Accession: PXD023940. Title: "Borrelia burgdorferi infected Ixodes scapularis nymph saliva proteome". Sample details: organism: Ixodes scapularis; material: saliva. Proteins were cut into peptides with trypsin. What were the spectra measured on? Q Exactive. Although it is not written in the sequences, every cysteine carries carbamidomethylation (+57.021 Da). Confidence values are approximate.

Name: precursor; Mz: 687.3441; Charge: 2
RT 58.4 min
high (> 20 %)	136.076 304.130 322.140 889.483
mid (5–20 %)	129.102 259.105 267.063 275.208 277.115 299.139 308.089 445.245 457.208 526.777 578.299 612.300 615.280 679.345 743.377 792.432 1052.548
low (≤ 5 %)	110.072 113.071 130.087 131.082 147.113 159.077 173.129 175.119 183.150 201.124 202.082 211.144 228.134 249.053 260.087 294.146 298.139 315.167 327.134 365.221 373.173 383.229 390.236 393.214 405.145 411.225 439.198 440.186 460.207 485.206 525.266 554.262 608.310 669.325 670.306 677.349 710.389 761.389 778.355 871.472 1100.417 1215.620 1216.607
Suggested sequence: GTYYPLTGMDKK
Confidence in the match: 99%
Alternatives: none close
Chemical formula: C62H96N14O19S | Precursor mass error: +2.9 ppm | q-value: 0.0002 | Protein match: Arginine kinase (A0A4D5RY41) | Position in protein: 165-176 | Order not shown by the fragments: G1-T2, G8-M9
Labelled peaks:
129.10 y1-H2O+
130.09 y1-NH3+
131.08 a2+
136.08 Imm-Y
147.11 y1+
159.08 b2+
183.15 int. PL-CO
211.14 int. PL
275.21 y2+
294.15 a3+
299.14 int. YY-CO
304.13 b3-H2O+
322.14 b3+
327.13 int. YY
390.24 y3+
405.15 int. TGMD
445.25 y8++
457.21 a4+
485.21 b4+
526.78 y9++
578.30 y5+
608.31 y10++
615.28 int. PLTGMD
679.35 y6+
792.43 y7+
871.47 y8-H2O+
889.48 y8+
1052.55 y9+
1215.62 y10+